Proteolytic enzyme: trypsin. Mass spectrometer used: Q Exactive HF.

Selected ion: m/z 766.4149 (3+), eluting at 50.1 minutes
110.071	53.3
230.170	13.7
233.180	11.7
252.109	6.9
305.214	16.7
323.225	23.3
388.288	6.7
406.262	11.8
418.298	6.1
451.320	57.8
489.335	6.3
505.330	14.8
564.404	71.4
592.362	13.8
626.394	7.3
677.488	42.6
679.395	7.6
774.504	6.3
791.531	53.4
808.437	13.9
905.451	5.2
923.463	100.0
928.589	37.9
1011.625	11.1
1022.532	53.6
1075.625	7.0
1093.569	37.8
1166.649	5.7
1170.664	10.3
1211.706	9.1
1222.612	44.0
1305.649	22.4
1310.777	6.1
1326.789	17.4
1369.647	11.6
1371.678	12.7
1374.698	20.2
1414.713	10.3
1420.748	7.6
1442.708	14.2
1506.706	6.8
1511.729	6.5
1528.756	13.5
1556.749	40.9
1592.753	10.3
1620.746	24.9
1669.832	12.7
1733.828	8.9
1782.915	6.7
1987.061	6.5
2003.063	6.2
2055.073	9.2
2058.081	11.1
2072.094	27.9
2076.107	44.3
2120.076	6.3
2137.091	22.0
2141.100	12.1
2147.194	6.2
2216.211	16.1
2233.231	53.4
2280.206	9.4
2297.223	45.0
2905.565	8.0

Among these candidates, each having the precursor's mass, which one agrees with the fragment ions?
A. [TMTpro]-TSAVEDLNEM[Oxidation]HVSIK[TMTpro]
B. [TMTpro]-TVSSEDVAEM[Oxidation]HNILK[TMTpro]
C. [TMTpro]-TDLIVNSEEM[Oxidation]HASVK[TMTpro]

B. Totals of matched b and y ions: 4 for A, 19 for B and 2 for C.

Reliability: very strong
Fragment assignments: 110.071 immonium H; 252.109 internal HN; 305.214 whole tag; 406.262 b1+; 451.320 y1+; 505.330 b2+; 564.404 y2+; 592.362 b3+; 677.488 y3+; 679.395 b4+; 774.504 y4-NH3+; 791.531 y4+; 808.437 b5+; 905.451 b6-H2O+; 923.463 b6+; 928.589 y5+; 1011.625 y6-CH4SO+; 1022.532 b7+; 1075.625 y6+; 1093.569 b8+; 1211.706 y8-CH4SO+; 1222.612 b9+; 1305.649 b10-CH4SO+; 1310.777 y9-CH4SO+; 1369.647 b10+; 1442.708 b11-CH4SO+; 1506.706 b11+; 1556.749 b12-CH4SO+; 1592.753 a12+; 1620.746 b12+; 1669.832 b13-CH4SO+; 1733.828 b13+; 1782.915 b14-CH4SO+; 2297.223 p+